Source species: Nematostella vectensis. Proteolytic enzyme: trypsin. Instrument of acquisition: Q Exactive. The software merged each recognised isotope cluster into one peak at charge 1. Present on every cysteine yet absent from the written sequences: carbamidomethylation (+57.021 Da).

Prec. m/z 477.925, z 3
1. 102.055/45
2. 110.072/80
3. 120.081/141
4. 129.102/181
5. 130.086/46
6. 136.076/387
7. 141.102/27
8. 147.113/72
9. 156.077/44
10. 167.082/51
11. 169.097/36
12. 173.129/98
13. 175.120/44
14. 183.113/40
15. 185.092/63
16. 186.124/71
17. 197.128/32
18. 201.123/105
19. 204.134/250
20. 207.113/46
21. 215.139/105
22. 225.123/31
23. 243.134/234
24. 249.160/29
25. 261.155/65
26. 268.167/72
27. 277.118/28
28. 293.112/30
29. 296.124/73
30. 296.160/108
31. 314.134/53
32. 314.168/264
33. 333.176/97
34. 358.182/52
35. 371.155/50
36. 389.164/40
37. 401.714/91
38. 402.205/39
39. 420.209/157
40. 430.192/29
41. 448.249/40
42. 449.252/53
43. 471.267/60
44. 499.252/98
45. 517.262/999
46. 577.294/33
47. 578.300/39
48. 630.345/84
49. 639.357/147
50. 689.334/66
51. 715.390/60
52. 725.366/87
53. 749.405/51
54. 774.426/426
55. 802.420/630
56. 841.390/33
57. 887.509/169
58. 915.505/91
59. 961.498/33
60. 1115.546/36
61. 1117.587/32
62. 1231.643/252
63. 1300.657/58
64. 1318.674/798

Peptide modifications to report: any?
No, nothing to report.

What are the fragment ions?
147.113 (y(1) +K), 204.134 (y(2) +G), 333.176 (y(3) +E), 420.209 (y(4) +S), 517.262 (y(5) +P), 630.345 (y(6) +L), 961.498 (y(9) +PAY), 1231.643 (y(11) +NR), 1318.674 (y(12) +S), 201.123 (b(2) +LS), 471.267 (b(4) +NR), 639.357 (b(6) +PA), 802.420 (b(7) +Y), 401.714 (b(7) 2+), 915.505 (b(8) +L), 129.102 (y(1)-H2O), 130.086 (y(1)-NH3), 186.124 (y(2)-H2O), 499.252 (y(5)-H2O), 1300.657 (y(12)-H2O), 183.113 (b(2)-H2O), 449.252 (b(8)-H2O 2+), 173.129 (a(2)), 774.426 (a(7)), 887.509 (a(8)), 141.102 (internal-PA-CO), 167.082 (internal-PS-H2O), 169.097 (internal-PA), 185.092 (internal-PS), 296.124 (internal-PSE-H2O), 314.134 (internal-PSE), 358.182 (internal-SNR), 371.155 (internal-PSEG), 102.055 (imm E), 136.076 (imm Y)

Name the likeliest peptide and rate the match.
1) LSNRPAYLPSEGK | very high, 99%

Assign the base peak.
The signal at m/z 517.262 corresponds to y(5), namely the last 5 residues (PSEGK), charge 1+.